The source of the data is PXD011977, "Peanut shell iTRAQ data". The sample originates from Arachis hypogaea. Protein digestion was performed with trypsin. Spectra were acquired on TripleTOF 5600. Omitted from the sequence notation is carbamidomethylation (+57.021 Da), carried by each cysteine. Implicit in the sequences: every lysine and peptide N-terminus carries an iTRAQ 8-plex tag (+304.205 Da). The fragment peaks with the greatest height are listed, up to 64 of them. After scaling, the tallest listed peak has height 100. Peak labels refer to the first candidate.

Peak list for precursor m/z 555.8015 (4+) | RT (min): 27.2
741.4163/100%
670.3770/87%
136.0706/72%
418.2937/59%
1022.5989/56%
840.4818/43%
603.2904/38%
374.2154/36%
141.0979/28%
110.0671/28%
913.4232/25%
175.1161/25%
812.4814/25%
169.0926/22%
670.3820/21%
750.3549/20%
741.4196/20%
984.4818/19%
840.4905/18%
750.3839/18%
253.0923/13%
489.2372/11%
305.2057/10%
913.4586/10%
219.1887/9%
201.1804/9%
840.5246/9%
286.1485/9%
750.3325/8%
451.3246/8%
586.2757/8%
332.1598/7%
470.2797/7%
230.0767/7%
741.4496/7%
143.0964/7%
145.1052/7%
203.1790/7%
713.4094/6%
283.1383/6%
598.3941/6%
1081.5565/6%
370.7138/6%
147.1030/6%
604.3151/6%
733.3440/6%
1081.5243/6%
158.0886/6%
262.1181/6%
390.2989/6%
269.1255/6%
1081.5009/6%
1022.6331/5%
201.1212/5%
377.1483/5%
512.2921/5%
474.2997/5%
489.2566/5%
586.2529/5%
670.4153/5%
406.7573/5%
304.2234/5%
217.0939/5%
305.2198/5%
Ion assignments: b1 418.29, b7-18 1022.60, y5 603.29, y3 374.22, y7 913.42, y1 175.12, b3 670.38, y6 750.35, b4 741.42, b5 840.49, y4 489.24, y2-17 286.15, int PAY 332.16, b6^2 470.28, a1 390.30, y9 1081.50, int FND 377.15, y5-17 586.25
Top hit: IHDAVVTVPAYFNDAQR - near certain
PTMs: only the fixed ones; Calculated monoisotopic mass: 2219.1642 Da; Mass error: +5.7 ppm; Matched intensity: 35%; Cleavages seen: 12 of 16; Measured neutral mass: 2219.177 Da; Residues whose order the peaks leave open: H2-D3, T7-V8, P9-A10, A15-Q16